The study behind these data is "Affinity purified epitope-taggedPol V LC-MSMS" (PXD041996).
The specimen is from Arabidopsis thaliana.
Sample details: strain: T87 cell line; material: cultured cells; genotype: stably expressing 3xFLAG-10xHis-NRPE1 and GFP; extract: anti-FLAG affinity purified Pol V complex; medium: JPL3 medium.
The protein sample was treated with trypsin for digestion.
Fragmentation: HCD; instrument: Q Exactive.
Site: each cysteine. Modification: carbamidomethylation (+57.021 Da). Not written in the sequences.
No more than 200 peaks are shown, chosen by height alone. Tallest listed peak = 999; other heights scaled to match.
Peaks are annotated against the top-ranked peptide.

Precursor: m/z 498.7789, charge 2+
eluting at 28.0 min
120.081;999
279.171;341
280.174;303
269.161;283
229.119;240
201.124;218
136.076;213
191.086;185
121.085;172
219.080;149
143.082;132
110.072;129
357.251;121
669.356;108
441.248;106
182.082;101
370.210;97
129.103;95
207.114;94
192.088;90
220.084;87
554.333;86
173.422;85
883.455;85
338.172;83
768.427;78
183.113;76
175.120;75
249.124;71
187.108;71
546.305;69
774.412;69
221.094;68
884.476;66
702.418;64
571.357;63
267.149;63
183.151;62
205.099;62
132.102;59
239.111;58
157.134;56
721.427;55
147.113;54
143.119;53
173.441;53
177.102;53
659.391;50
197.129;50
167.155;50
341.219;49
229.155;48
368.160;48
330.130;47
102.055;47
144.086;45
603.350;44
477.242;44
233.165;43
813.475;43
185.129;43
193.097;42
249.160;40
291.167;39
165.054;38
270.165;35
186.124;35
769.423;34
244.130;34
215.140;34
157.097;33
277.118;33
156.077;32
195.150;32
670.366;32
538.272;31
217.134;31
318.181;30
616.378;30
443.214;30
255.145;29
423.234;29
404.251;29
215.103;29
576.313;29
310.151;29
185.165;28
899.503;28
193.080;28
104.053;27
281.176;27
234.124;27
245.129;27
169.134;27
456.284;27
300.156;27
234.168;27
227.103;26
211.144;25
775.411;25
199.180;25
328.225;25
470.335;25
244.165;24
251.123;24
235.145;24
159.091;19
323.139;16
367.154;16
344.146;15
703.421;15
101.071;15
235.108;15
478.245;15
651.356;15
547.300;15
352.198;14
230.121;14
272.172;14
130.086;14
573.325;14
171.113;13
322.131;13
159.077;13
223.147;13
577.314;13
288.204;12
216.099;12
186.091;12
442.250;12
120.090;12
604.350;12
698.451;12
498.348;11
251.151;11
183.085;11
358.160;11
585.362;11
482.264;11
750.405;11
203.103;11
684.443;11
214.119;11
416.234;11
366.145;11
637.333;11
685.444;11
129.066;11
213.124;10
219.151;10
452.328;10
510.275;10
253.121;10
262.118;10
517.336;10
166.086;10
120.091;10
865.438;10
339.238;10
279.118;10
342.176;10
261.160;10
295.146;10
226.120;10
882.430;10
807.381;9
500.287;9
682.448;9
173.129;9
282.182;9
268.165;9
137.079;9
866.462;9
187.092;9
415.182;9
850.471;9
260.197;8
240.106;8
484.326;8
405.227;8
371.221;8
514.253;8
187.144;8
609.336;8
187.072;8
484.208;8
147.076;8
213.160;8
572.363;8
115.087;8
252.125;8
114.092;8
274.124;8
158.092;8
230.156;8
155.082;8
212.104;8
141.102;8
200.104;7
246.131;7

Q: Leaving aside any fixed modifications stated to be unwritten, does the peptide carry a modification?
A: No, there is none to report.

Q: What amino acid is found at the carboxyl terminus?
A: L/I (leucine or isoleucine).

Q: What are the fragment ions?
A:
m/z 132.102: y1
m/z 269.161: y2
m/z 370.210: y3
m/z 441.248: y4
m/z 554.333: y5
m/z 669.356: y6
m/z 768.427: y7
m/z 883.455: y8
m/z 229.119: b2
m/z 443.214: b4
m/z 865.438: b8
m/z 114.092: y1-H2O
m/z 251.151: y2-H2O
m/z 352.198: y3-H2O
m/z 423.234: y4-H2O
m/z 201.124: a2
m/z 300.156: internal DIA
m/z 310.151: internal ATH
m/z 330.130: internal DVD
m/z 110.072: imm H
m/z 230.121: b2 isotope
m/z 270.165: y2 isotope
m/z 442.250: y4 isotope
m/z 670.366: y6 isotope

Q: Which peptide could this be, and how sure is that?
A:
1) IDVDIATHI: very likely

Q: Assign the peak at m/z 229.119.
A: The signal at m/z 229.119 is annotated b2: the first 2 residues (ID), charge 1+.

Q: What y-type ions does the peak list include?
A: y1, y2, y3, y4, y5, y6, y7 and y8.

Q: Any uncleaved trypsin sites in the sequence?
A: No, none.

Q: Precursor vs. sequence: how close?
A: The error is +14.5 ppm, given a calculated m/z of 498.7717.